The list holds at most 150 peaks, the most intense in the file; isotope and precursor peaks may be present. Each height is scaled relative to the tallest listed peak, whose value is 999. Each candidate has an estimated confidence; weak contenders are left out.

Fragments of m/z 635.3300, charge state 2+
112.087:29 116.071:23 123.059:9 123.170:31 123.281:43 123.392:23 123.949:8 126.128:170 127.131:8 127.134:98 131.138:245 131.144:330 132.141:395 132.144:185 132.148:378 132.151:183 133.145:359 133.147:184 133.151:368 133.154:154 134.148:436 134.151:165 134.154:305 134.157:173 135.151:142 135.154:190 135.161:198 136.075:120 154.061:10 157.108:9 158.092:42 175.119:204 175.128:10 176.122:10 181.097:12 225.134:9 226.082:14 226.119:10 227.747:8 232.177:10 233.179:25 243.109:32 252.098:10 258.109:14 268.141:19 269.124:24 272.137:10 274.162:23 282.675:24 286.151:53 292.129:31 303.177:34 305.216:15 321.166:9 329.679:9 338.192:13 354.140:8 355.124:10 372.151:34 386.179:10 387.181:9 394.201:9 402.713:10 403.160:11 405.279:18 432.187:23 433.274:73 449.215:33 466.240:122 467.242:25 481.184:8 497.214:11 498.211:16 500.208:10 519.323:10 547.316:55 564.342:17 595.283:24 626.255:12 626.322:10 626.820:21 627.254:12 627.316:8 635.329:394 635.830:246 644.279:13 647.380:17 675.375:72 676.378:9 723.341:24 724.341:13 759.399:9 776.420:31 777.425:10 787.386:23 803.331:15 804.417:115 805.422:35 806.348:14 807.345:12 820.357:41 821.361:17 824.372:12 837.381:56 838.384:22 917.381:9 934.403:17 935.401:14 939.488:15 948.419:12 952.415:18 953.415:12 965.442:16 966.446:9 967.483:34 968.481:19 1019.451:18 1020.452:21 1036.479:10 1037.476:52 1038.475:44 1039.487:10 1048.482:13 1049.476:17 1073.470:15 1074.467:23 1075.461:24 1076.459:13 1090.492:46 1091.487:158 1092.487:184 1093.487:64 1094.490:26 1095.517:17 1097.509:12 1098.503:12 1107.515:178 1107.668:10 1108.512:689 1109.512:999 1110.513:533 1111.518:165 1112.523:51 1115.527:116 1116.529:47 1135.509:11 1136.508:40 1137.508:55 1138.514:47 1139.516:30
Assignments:
ion	m/z
y1+	175.119
y2+	303.177
y3+	466.240
y4+	595.283
y5+	723.341
y6+	837.381
b1+	433.274
b2+	547.316
b3+	675.375
b4+	804.417
b5+	967.483
y1-H2O+	157.108
y1-NH3+	158.092
y2-NH3+	286.151
y3-NH3+	449.215
y6-NH3+	820.357
b4-NH3+	787.386
a1+	405.279
a2+	519.323
a3+	647.380
a4+	776.420
a5+	939.488
prec-H2O++	626.322
prec-NH3++	626.820
prec++	635.329
int NQE-H2O	354.140
int NQE	372.151
immonium R-NH3	112.087
immonium Y	136.075
tag ion	305.216
reporter ion	126.128
reporter ion	127.131
reporter ion	127.134
reporter ion	131.138
reporter ion	131.144
reporter ion	132.141
reporter ion	132.144
reporter ion	132.148
reporter ion	132.151
reporter ion	133.145
reporter ion	133.147
reporter ion	133.151
reporter ion	133.154
reporter ion	134.148
reporter ion	134.151
reporter ion	134.154
reporter ion	134.157
reporter ion	135.151
reporter ion	135.154
reporter ion	135.161
y1+ isotope	176.122
y3+ isotope	467.242
prec-NH3++ isotope	627.316
prec++ isotope	635.830
b3+ isotope	676.378
y5+ isotope	724.341
a4+ isotope	777.425
b4+ isotope	805.422
y6-NH3+ isotope	821.361
y6+ isotope	838.384
b5+ isotope	968.481
Proposed peptide: (tmtpro)-QNQEYQR
Reliability: 99%
Modified residues: a TMTpro tag on the N-terminus | Calculated monoisotopic mass: 1268.6434 Da | Precursor error: +1.6 ppm | Matched intensity: 60% | Neutral mass: 1268.645 Da

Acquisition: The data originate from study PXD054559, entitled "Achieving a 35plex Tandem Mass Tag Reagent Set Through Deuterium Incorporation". This sample is of Homo sapiens origin. Digestion enzyme: trypsin. The data were collected using HCD fragmentation.